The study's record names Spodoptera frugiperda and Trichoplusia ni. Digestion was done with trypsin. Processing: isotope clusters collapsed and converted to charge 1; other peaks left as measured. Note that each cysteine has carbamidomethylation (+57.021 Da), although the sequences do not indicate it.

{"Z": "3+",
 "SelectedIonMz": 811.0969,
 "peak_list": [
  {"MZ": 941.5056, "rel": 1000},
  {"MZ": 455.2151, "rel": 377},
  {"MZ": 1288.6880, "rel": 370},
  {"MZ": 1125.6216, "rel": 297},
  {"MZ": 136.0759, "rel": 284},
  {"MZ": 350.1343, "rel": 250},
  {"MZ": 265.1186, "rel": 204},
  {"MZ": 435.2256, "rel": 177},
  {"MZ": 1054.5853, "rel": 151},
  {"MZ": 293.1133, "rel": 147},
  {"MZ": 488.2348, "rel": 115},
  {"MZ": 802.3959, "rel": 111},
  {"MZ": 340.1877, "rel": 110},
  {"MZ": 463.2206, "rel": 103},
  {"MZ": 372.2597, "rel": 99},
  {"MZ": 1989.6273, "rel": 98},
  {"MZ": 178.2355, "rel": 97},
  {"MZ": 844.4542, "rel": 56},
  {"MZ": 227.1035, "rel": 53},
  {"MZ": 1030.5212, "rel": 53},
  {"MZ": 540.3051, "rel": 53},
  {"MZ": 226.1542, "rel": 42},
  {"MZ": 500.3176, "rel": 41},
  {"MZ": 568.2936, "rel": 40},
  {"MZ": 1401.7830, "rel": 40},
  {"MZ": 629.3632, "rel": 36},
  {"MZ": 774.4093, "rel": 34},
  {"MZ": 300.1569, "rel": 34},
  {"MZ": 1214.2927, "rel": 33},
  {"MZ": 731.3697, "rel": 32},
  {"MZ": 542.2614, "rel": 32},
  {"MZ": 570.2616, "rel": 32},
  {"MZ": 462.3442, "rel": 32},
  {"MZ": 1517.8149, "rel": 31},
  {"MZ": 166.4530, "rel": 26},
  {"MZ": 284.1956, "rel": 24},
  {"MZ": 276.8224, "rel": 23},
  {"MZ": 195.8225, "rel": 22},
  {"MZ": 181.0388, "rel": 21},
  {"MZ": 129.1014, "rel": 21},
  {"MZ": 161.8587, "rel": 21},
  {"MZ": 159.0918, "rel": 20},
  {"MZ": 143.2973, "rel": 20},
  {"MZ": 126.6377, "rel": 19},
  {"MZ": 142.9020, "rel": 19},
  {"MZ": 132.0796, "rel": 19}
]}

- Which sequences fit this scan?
  * YEGIIPELDIYAIPSQEGAPKK, probability 0.98

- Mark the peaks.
  y1-H2O 129.1014 | Y immonium 136.0759 | internal PK 226.1542 | internal PE 227.1035 | a2 265.1186 | internal GII 284.1956 | b2 293.1133 | internal EGI 300.1569 | internal IPE 340.1877 | b3 350.1343 | y3 372.2597 | a4 435.2256 | internal PELD 455.2151 | b4 463.2206 | y5 500.3176 | internal PELDI 568.2936 | y6 629.3632 | b7 802.3959 | y8 844.4542 | y9 941.5056 | b9 1030.5212 | y10 1054.5853 | y11 1125.6216 | y12 1288.6880 | y13 1401.7830

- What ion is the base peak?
  What appears at m/z 941.5056 is y9, namely the last 9 residues (PSQEGAPKK), charge 1+.

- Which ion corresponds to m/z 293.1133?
  The signal at m/z 293.1133 is annotated b2: the first 2 residues (YE), charge 1+.